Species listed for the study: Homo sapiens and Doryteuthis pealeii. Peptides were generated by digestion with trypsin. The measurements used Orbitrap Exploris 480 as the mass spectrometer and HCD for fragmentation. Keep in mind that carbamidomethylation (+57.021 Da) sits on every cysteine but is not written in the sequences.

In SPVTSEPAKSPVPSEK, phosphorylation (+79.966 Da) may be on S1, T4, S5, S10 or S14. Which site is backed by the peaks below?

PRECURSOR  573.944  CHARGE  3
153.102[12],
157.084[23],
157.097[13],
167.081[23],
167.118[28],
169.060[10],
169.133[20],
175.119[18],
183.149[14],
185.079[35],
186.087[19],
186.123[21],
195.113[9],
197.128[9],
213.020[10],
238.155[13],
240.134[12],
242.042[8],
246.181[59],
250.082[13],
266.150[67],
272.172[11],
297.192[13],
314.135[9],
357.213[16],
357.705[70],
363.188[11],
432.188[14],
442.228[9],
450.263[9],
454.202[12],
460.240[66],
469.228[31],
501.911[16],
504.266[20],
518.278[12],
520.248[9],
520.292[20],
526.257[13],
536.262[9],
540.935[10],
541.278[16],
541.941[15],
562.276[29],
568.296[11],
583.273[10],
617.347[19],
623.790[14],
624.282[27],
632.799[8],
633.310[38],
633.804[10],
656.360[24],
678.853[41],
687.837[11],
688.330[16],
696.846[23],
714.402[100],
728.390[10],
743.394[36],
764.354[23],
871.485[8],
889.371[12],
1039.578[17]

The site that agrees with y13²⁺ at 678.853 and y14²⁺ at 728.390 is S1 and not T4. It is S1, and not S5, that fits y13²⁺ at 678.853 and y14²⁺ at 728.390. The modification must be on S1, not on S10, to fit y10²⁺ at 520.292, y13²⁺ at 678.853 and y7 at 743.394. The modification sits at S1, so the peptide is S[+79.9663]PVTSEPAKSPVPSEK.

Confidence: firm
Peak assignments: 167.08 (b2-H3PO4) | 266.15 (b3-H3PO4) | 297.19 (PAK internal) | 314.14 (SEP internal) | 363.19 (y3) | 442.23 (y4-H2O) | 460.24 (y4) | 518.28 (y15³⁺) | 520.29 (y10²⁺) | 583.27 (b6-H3PO4) | 656.36 (y6) | 678.85 (y13²⁺) | 728.39 (y14²⁺) | 743.39 (y7) | 871.49 (y8) | 1039.58 (y10)